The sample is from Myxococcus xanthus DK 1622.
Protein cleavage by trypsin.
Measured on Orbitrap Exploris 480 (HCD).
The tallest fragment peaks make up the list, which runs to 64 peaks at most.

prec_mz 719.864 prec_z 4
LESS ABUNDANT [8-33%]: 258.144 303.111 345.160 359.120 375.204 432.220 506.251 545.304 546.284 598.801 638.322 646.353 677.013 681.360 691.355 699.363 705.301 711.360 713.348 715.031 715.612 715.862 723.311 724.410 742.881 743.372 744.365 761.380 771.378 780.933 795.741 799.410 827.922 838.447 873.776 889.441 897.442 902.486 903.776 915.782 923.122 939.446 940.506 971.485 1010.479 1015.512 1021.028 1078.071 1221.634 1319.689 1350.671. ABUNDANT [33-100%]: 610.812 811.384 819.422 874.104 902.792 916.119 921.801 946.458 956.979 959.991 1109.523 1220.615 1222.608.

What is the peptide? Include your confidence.
LGSYAC[Carbamidomethyl]ALKPGSLAHQLYGQDTIQER (confidence 99%)

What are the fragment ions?
- 258.14: b3+
- 303.11: int AC[Carbamidomethyl]A
- 345.16: int C[Carbamidomethyl]AL
- 432.22: y3+
- 545.30: y4+
- 638.32: y17+++
- 646.35: y5+
- 705.30: b7-H2O+
- 715.61: prec-NH3++++
- 715.86: prec-NH3++++ iso1
- 723.31: b7+
- 743.37: y6-H2O+
- 744.37: y12++
- 761.38: y6+
- 771.38: y13-NH3++
- 795.74: y21+++
- 819.42: y22+++
- 827.92: b16++
- 873.78: y23+++
- 874.10: y23+++ iso1
- 889.44: y7+
- 902.79: y24+++
- 946.46: y8+
- 956.98: y17++
- 1021.03: y18++
- 1109.52: y9+
- 1222.61: y10+
- 1350.67: y11+
Probable second peptide in the scan: LQDQDIKVPLAQGTFTEEK, charge 3, m/z 720.71; its peaks: b6+ 713.35, y7+ 811.38, y8+ 939.45, b8+ 940.51, y9+ 1010.48, y11+ 1220.62, y12+ 1319.69